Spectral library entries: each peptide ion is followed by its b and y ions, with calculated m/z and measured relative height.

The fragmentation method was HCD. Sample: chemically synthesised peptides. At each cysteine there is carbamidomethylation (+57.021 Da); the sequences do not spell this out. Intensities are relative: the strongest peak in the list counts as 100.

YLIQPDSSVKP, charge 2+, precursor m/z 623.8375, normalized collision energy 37
(116.071;17) = y1
(244.166;29) = y2
(277.155;100) = b2
(343.234;1) = y3
(365.193;3) = y7^2
(390.239;9) = b3
(430.266;2) = y4
(517.298;8) = y5
(518.297;4) = b4
(632.325;7) = y6
(729.378;38) = y7
(730.377;9) = b6
(857.436;4) = y8
(970.520;9) = y9
(1083.604;1) = y10

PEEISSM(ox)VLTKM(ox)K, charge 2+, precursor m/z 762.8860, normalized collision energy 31
(147.113;7) = y1
(227.103;57) = b2
(294.148;24) = y2
(356.145;100) = b3
(422.243;17) = y3
(469.229;37) = b4
(523.291;26) = y4
(528.775;4) = y9^2
(556.261;11) = b5
(585.317;4) = y10^2
(636.375;11) = y5
(649.838;20) = y11^2
(714.360;13) = y12^2
(735.443;7) = y6
(790.329;6) = b7
(882.479;7) = y7
(889.397;9) = b8
(969.511;13) = y8
(1002.481;7) = b9
(1056.543;43) = y9
(1103.529;4) = b10
(1169.627;15) = y10
(1231.624;6) = b11
(1298.669;15) = y11
(1427.712;4) = y12

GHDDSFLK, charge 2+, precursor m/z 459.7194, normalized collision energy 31
(147.113;91) = y1
(195.088;100) = b2
(260.197;43) = y2
(310.115;15) = b3
(407.265;7) = y3
(425.142;22) = b4
(431.209;37) = y7^2
(494.297;16) = y4
(512.174;32) = b5
(609.324;14) = y5
(659.242;72) = b6
(724.351;61) = y6
(772.326;13) = b7
(861.410;3) = y7

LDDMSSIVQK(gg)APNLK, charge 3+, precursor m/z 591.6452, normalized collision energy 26
(147.113;11) = y1
(229.118;51) = b2
(260.197;4) = y2
(344.145;36) = b3
(374.240;2) = y3
(392.737;10) = y6^2
(456.767;18) = y7^2
(471.293;72) = y4
(475.186;4) = b4
(506.301;31) = y8^2
(542.330;56) = y5
(562.218;3) = b5
(562.843;7) = y9^2
(606.359;13) = y10^2
(616.303;5) = b10^2
(649.250;8) = b6
(649.875;45) = y11^2
(715.395;29) = y12^2
(762.334;13) = b7
(772.909;100) = y13^2
(784.468;44) = y6
(830.422;89) = y14^2
(861.402;3) = b8
(912.526;53) = y7
(989.461;3) = b9
(1011.595;39) = y8
(1124.679;6) = y9
(1211.711;6) = y10
(1298.743;3) = y11

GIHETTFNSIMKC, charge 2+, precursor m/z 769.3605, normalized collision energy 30
(179.048;100) = y1
(307.143;86) = y2
(308.172;68) = b3
(437.214;46) = b4
(438.184;46) = y3
(494.230;8) = b9^2
(538.262;18) = b5
(551.268;8) = y4
(638.300;10) = y5
(639.310;15) = b6
(684.308;83) = y11^2
(740.850;6) = y12^2
(752.343;34) = y6
(786.378;10) = b7
(899.411;10) = y7
(900.421;24) = b8
(987.453;25) = b9
(1000.459;14) = y8
(1100.537;23) = b10
(1101.507;54) = y9
(1230.549;28) = y10
(1231.578;51) = b11

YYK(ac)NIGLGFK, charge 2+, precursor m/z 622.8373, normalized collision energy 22
(147.113;11) = y1
(294.181;6) = y2
(327.134;39) = b2
(351.203;24) = y3
(459.774;26) = y8^2
(464.287;6) = y4
(497.239;46) = b3
(521.308;37) = y5
(541.306;53) = y9^2
(611.282;10) = b4
(634.392;15) = y6
(724.366;15) = b5
(748.435;64) = y7
(781.388;3) = b6
(894.472;7) = b7
(918.541;100) = y8
(951.493;3) = b8
(1081.604;10) = y9
(1098.562;6) = b9

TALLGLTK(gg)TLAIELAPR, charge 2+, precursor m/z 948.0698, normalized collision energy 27
(173.092;18) = b2
(175.119;4) = y1
(272.172;45) = y2
(286.176;55) = b3
(343.209;38) = y3
(399.260;13) = b4
(456.293;42) = y4
(569.366;22) = b6
(585.336;54) = y5
(663.891;13) = y11^2
(670.413;10) = b7
(698.420;42) = y6
(720.433;12) = y12^2
(748.943;34) = y13^2
(769.457;48) = y7
(805.485;50) = y14^2
(862.027;34) = y15^2
(882.541;35) = y8
(912.551;25) = b8
(983.588;78) = y9
(1013.599;13) = b9
(1126.683;17) = b10
(1197.720;12) = b11
(1225.726;54) = y10
(1310.804;24) = b12
(1326.774;100) = y11
(1439.847;37) = b13
(1496.880;69) = y13
(1609.964;6) = y14
(1623.968;12) = b15

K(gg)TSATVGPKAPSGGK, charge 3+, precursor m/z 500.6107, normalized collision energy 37
(131.081;7) = y3^2
(147.113;17) = y1
(204.134;21) = y2
(223.124;5) = y5^2
(261.156;18) = y3
(344.193;8) = b2
(348.188;10) = y4
(371.216;14) = y8^2
(399.727;24) = y9^2
(445.241;88) = y5
(449.261;12) = y10^2
(499.785;25) = y11^2
(502.262;4) = b4
(516.278;57) = y6
(535.304;16) = y12^2
(578.820;76) = y13^2
(603.310;9) = b5
(620.338;13) = b12^2
(629.344;73) = y14^2
(644.373;18) = y7
(741.425;49) = y8
(798.447;100) = y9
(897.515;30) = y10
(998.563;17) = y11
(1156.632;5) = y13